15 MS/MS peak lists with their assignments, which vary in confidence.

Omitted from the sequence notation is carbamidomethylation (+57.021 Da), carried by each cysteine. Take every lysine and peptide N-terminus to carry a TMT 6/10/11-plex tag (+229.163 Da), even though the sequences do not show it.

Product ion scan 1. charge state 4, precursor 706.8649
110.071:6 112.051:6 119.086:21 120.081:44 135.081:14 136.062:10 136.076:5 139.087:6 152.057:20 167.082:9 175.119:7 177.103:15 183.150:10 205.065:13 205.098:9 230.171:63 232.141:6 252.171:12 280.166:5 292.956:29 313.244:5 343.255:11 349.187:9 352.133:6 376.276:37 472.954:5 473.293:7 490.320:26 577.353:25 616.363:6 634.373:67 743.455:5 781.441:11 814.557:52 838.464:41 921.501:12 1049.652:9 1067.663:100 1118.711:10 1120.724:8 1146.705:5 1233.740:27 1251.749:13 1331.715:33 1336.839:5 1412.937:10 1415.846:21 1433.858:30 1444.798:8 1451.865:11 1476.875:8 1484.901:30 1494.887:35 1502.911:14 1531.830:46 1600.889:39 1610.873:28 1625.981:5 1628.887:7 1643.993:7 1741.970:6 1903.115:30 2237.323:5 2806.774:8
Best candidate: LGGKPSS(+79.97)PSLS(+79.97)PLM(+15.99)GFGSNK (confidence 0.65); alternatively LGGKPS(+79.97)SPSLS(+79.97)PLM(+15.99)GFGSNK (confidence 0.20); alternatively LGGKPSS(+79.97)PS(+79.97)LSPLM(+15.99)GFGSNK (confidence 0.10)
The site of the modification is ambiguous.
Protein match: Partitioning defective 3 homolog B (PARD3B, Q8TEW8)
What each peak is (first sequence): 120.081 is immonium F | 177.103 is int GF-28 | 205.065 is int M(+15.99)G | 205.098 is int GF | 230.171 is intact tag | 343.255 is b1 | 352.133 is int M(+15.99)GF | 376.276 is y1 | 473.293 is y2-17 | 490.320 is y2 | 577.353 is y3 | 616.363 is y4-18 | 634.373 is y4 | 781.441 is y5 | 814.557 is b4 | 838.464 is y6 | 921.501 is y7-64 | 1067.663 is b7-98 | 1251.749 is b9-98 | 1331.715 is b9-18 | 1444.798 is b10-18 | 1531.830 is b11-98 | 1628.887 is b12-98 | 1741.970 is b13-98

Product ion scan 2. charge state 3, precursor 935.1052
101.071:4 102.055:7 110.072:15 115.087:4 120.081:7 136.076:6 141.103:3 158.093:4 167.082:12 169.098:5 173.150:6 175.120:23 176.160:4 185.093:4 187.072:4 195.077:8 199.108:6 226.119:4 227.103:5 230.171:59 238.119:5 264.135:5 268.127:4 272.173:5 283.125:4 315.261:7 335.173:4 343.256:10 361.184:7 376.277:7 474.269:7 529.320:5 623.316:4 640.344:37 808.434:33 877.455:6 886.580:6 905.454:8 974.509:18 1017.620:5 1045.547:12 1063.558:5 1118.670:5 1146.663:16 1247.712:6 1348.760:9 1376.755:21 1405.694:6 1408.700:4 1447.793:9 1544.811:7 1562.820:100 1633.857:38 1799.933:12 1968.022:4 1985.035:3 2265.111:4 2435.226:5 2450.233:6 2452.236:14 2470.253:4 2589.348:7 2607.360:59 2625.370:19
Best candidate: IGEKMETEADAPS(+79.97)PAPS(+79.97)LGER (confidence 0.99)
Theoretical neutral mass: 2802.2954 Da
Precursor mass error: -0.6 ppm
Protein match: Chromodomain-helicase-DNA-binding protein 3 (CHD3, Q12873)
Order taken from the database: G2-E3, P12-S17, G19-E20
What each peak is: 102.055 is immonium E | 141.103 is int AP-28 | 158.093 is y1-17 | 169.098 is int AP | 175.120 is y1 | 187.072 is int GE | 230.171 is intact tag | 315.261 is a1 | 343.256 is b1 | 361.184 is y3 | 474.269 is y4 | 529.320 is b3 | 640.344 is y6-98 | 808.434 is y8-98 | 886.580 is b4 | 1017.620 is b5 | 1118.670 is a6 | 1146.663 is b6 | 1247.712 is b7 | 1348.760 is a8 | 1376.755 is b8 | 1447.793 is b9 | 1544.811 is b10-18 | 1562.820 is b10 | 1633.857 is b11 | 1799.933 is b13-98 | 1968.022 is b15-98

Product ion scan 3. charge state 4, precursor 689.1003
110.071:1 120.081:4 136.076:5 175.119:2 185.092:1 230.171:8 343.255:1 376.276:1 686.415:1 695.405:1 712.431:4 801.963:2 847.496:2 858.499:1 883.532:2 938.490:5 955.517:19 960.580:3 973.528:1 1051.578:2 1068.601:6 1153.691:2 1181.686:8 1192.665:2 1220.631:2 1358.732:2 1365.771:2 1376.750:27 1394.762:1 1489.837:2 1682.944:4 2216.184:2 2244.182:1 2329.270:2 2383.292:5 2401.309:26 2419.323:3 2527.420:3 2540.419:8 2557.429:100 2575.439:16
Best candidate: LS(+79.97)GSRQDLIPSYS(+79.97)LGSNKGR (confidence 0.55); alternatively LSGS(+79.97)RQDLIPSYS(+79.97)LGSNKGR (confidence 0.25); alternatively anything else (confidence 0.20)
The site of the modification is ambiguous.
Protein match: Kinesin-like protein KIF13B (KIF13B, Q9NQT8)
What each peak is (first sequence): 136.076 is immonium Y | 175.119 is y1 | 230.171 is intact tag | 343.255 is b1 | 686.415 is y4-17 | 712.431 is b5-98 | 801.963 is y13-98^2 | 847.496 is y6 | 955.517 is b7-98 | 960.580 is y7 | 1068.601 is b8-98 | 1181.686 is b9-98 | 1192.665 is y9-98 | 1365.771 is b11-98 | 1376.750 is y11-98 | 1489.837 is y12-98

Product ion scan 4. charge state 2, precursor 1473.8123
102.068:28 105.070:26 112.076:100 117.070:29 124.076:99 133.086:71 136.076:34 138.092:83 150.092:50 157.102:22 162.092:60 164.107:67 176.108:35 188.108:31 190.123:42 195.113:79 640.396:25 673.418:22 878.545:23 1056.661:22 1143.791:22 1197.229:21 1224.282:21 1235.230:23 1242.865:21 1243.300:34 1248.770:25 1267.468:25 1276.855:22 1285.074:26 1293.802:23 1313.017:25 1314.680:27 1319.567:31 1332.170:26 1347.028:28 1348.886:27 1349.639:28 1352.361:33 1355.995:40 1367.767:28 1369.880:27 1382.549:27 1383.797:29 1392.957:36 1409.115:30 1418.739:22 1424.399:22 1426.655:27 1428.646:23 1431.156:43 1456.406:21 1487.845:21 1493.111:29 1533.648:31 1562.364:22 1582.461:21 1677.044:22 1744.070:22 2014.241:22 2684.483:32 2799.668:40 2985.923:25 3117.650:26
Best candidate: unknown

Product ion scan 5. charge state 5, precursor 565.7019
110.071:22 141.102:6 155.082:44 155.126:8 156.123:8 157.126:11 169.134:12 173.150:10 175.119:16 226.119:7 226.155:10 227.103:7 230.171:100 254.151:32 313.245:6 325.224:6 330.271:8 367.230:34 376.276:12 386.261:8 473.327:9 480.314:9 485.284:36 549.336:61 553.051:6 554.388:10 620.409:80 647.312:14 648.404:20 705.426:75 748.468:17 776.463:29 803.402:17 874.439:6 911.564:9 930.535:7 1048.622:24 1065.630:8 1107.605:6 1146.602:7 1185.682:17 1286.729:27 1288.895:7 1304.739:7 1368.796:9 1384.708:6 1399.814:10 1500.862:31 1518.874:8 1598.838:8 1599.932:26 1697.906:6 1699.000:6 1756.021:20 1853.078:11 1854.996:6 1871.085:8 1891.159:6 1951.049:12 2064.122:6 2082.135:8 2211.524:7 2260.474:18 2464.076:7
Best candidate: HLS(+79.97)VGAPGVVTITHHKS(+79.97)PAAAR (confidence 0.99)
Theoretical neutral mass: 2823.4716 Da
Precursor mass error: +0.5 ppm
Protein match: Oxysterol-binding protein-related protein 10 (OSBPL10, Q9BXB5)
Order taken from the database: V4-G5, P7-V9, T11-I12, T13-H14, H15-S17, P18-A21
What each peak is: 110.071 is immonium H | 155.082 is int PG | 175.119 is y1 | 226.119 is int GAP | 230.171 is intact tag | 254.151 is int PGV | 367.230 is b1 | 480.314 is b2 | 485.284 is y5 | 549.336 is b3-98 | 647.312 is b3 | 648.404 is b4-98 | 705.426 is b5-98 | 776.463 is b6-98 | 803.402 is b5 | 874.439 is b6 | 911.564 is y7-98 | 930.535 is b8-98 | 1048.622 is y8-98 | 1146.602 is y8 | 1185.682 is y9-98 | 1286.729 is y10-98 | 1384.708 is y10 | 1399.814 is y11-98 | 1500.862 is y12-98 | 1598.838 is y12 | 1599.932 is y13-98 | 1697.906 is y13 | 1699.000 is y14-98 | 1756.021 is y15-98 | 1853.078 is y16-98 | 1951.049 is y16

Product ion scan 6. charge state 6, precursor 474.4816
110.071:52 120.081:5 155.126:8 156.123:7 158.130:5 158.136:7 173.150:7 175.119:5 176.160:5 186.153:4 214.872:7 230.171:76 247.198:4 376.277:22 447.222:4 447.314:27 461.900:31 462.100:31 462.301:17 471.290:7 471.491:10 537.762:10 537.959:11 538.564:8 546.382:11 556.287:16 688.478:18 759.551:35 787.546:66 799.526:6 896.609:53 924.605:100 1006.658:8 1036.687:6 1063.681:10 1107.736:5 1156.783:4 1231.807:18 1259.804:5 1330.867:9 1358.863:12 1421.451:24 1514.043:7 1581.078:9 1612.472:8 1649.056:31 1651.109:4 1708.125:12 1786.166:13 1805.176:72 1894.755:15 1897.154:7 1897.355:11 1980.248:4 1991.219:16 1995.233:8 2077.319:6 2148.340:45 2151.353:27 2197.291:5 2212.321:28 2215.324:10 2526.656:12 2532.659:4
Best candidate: YSKYKPLSKPKK (confidence 0.30); alternatively anything else (confidence 0.70)
What each peak is: 230.171 is intact tag | 376.277 is y1 | 1006.658 is b9^2 | 1995.233 is b9-17

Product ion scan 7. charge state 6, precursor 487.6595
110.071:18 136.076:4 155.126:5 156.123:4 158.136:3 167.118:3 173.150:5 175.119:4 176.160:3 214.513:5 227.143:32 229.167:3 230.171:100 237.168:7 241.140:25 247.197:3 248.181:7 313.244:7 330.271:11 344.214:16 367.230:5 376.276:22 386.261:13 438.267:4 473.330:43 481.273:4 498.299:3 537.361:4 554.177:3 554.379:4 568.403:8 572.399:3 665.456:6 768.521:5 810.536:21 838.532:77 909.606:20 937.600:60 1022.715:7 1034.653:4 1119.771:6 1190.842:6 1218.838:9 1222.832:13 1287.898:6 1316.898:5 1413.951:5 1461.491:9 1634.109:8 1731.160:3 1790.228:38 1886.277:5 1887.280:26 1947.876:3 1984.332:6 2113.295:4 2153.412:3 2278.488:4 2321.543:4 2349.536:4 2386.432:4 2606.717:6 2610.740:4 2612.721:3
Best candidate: NHKVPPPIKPKPVVPK (confidence 0.99)
Theoretical neutral mass: 2919.9128 Da
Precursor mass error: +0.2 ppm
Protein match: Rho GTPase-activating protein 5 (ARHGAP5, Q13017)
Order taken from the database: P7-K9, P10-K11, P12-V13
What each peak is: 110.071 is immonium H | 230.171 is intact tag | 237.168 is y2^2 | 241.140 is b2^2 | 344.214 is b1 | 376.276 is y1 | 473.330 is y2 | 481.273 is b2 | 568.403 is int PIK | 572.399 is y3 | 665.456 is int PPIK | 768.521 is y5 | 810.536 is a3 | 838.532 is b3 | 909.606 is a4 | 937.600 is b4 | 1022.715 is int PIKPK | 1034.653 is b5 | 1119.771 is int PPIKPK | 1222.832 is y7 | 1790.228 is y10 | 1887.280 is y11 | 1984.332 is y12 | 2153.412 is b11 | 2321.543 is a13 | 2349.536 is b13

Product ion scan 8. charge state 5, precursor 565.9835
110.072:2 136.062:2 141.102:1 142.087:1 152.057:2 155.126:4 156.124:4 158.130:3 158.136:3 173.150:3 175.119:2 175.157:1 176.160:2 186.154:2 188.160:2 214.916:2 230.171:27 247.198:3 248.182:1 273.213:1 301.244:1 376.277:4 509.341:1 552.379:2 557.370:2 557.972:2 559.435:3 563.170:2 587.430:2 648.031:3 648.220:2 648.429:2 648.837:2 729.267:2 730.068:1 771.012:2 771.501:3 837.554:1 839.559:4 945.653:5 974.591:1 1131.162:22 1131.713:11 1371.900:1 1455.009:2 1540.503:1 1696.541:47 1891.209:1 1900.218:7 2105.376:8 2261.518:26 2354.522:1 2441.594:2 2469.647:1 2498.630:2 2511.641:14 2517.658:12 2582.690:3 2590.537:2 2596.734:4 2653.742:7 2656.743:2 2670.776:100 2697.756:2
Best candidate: ATKSPAKPKAVKPK (confidence 0.40); alternatively anything else (confidence 0.60)
What each peak is: 230.171 is intact tag | 273.213 is a1 | 376.277 is y1 | 1371.900 is b7 | 1455.009 is y7

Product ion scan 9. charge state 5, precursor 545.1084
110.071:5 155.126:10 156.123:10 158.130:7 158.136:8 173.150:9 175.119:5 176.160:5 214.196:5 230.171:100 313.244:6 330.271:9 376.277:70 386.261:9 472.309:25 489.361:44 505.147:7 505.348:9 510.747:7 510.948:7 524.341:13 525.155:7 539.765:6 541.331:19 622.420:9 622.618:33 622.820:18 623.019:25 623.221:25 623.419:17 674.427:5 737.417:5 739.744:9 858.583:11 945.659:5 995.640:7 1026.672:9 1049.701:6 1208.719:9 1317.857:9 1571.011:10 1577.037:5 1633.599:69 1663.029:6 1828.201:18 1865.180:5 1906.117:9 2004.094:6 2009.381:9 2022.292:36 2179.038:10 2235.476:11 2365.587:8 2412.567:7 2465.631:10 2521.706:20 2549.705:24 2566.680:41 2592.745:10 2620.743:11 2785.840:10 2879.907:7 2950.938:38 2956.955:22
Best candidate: unassigned

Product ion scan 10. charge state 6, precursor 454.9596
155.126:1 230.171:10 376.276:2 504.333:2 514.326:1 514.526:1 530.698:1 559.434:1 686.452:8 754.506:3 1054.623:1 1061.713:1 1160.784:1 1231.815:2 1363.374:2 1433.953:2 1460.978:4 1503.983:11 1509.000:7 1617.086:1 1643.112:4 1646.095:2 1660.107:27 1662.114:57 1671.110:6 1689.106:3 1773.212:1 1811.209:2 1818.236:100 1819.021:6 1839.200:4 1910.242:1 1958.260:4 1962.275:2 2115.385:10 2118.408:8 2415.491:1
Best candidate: LYVPLYSSKQILKQK (confidence 0.45); alternatively anything else (confidence 0.55)
What each peak is: 230.171 is intact tag | 376.276 is y1 | 504.333 is y2 | 1643.112 is y8-17 | 1660.107 is y8 | 1910.242 is y10

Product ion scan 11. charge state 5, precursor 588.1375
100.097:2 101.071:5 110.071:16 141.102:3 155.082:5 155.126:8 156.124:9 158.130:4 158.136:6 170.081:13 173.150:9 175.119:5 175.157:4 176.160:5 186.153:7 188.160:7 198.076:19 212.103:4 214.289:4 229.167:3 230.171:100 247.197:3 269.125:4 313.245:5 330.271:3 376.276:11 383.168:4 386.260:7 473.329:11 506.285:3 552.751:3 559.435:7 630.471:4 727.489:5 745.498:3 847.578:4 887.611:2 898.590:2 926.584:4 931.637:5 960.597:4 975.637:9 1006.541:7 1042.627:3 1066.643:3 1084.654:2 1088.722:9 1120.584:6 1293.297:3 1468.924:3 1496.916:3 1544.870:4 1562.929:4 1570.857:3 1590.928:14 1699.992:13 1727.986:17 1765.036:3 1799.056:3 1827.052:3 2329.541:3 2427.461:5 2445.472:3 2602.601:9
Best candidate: unknown

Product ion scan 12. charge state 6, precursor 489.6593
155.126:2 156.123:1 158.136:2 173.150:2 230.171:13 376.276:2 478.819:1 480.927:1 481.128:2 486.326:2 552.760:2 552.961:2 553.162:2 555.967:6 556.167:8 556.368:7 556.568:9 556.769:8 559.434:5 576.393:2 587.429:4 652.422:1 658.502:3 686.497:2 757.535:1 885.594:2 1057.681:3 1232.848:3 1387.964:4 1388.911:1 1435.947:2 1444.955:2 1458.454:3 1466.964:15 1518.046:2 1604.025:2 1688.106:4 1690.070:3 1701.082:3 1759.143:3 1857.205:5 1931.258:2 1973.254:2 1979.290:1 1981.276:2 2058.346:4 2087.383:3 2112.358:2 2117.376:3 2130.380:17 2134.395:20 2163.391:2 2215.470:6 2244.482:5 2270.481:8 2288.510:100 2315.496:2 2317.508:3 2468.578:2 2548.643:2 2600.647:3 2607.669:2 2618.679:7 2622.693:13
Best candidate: LLIHQSLAGGIIGVKGAKIK (confidence 0.25); alternatively LEILQLLKGKLVVGHDLK (confidence 0.20); alternatively anything else (confidence 0.55)
More than one sequence is compatible with the scan.
What each peak is (first sequence): 230.171 is intact tag | 376.276 is y1 | 1466.964 is precursor^2

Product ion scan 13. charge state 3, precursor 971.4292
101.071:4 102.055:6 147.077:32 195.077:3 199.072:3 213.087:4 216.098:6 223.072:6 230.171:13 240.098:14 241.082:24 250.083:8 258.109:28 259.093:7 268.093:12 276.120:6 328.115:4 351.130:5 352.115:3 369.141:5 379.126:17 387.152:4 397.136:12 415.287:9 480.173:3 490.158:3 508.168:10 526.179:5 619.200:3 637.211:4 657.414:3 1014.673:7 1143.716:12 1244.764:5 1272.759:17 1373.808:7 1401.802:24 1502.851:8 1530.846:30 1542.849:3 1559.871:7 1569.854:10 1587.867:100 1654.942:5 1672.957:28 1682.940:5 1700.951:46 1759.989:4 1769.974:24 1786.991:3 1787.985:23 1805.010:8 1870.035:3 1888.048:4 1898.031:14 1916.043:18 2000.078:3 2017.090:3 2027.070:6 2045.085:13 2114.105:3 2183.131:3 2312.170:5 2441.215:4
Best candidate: CPQEGCGAAFSSLMGY(+79.97)QYHQRR (confidence 0.25); alternatively GSGGARLQGFLQELASM(+15.99)DPDAS(+79.97)S(+79.97)GR (confidence 0.10); alternatively GSGGARLQGFLQELAS(+79.97)M(+15.99)DPDASS(+79.97)GR (confidence 0.05); alternatively GSGGARLQGFLQELAS(+79.97)M(+15.99)DPDAS(+79.97)SGR (confidence 0.05); alternatively anything else (confidence 0.55)
What each peak is (first sequence): 101.071 is immonium Q | 102.055 is immonium E | 230.171 is intact tag

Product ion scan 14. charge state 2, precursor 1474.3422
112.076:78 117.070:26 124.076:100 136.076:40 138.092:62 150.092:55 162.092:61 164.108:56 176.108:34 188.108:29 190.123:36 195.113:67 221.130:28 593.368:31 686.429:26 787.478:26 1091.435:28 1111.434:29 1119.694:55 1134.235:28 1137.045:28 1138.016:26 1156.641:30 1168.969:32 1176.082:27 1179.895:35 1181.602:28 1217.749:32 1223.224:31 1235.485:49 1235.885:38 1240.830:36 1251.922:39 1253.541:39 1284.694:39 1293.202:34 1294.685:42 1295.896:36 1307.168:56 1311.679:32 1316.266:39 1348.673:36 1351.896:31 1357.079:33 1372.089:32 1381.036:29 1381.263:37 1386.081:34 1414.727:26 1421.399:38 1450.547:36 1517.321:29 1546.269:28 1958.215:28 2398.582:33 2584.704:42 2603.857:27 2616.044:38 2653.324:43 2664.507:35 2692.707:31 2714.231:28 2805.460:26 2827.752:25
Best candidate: no confident match

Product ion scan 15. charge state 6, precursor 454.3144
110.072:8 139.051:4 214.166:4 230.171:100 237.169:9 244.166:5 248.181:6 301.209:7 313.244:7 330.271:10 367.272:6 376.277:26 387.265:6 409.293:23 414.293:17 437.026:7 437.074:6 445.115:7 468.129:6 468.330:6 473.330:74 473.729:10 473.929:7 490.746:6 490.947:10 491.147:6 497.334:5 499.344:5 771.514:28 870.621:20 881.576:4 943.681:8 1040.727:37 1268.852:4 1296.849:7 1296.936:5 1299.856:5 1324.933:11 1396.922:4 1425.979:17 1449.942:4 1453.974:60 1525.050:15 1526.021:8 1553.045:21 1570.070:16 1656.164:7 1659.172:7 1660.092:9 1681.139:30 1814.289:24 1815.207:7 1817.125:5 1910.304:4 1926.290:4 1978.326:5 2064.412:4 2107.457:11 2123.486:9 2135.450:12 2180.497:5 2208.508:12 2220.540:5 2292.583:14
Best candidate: no confident match

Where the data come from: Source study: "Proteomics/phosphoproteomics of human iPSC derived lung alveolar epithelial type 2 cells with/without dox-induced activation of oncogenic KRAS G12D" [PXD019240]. Derived from Homo sapiens. The proteins were cleaved with trypsin. What were the spectra measured on? Q Exactive HF-X. These are deconvoluted peaks, so an ion of higher charge, the precursor included, can appear at its 1+ m/z.